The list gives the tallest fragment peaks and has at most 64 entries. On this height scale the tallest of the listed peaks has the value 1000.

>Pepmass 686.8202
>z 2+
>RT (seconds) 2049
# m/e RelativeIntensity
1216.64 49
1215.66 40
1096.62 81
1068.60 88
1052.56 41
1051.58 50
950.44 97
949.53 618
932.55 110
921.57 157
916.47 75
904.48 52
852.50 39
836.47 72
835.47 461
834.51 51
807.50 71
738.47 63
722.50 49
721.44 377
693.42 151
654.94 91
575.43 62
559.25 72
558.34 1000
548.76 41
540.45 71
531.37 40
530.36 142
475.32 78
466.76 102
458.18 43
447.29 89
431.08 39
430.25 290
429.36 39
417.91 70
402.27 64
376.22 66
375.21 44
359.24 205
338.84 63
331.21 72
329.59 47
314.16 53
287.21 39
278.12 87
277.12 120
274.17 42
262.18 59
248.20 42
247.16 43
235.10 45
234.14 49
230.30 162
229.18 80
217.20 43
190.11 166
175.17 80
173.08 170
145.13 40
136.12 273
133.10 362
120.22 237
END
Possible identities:
#1 [TMT6plex]-EAQYNNFSGN, 0.99
Modifications: a TMT 6/10/11-plex tag on the N-terminus | Calculated mass: 1371.6258 Da | Error: +0.0 ppm | Explained intensity: 72% | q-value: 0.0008 | Organism: Homo sapiens | Order taken from the database: none
Annotated peaks: 120.22 = F immonium; 133.10 = y(1); 136.12 = Y immonium; 173.08 = y(2)-NH3; 190.11 = y(2); 277.12 = y(3); 331.21 = a(1); 359.24 = b(1); 402.27 = a(2); 430.25 = b(2); 431.08 = b(2) isotope; 530.36 = a(3); 540.45 = b(3)-H2O; 558.34 = b(3); 559.25 = b(3) isotope; 693.42 = a(4); 721.44 = b(4); 722.50 = b(4) isotope; 807.50 = a(5); 835.47 = b(5); 836.47 = b(5) isotope; 921.57 = a(6); 932.55 = b(6)-NH3; 949.53 = b(6); 950.44 = b(6) isotope; 1068.60 = a(7); 1096.62 = b(7)

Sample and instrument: The sample was taken from Homo sapiens. The protease used was trypsin. Measured on Orbitrap Fusion (HCD). Fragment masses are of low resolution, good to about 0.5 m/z.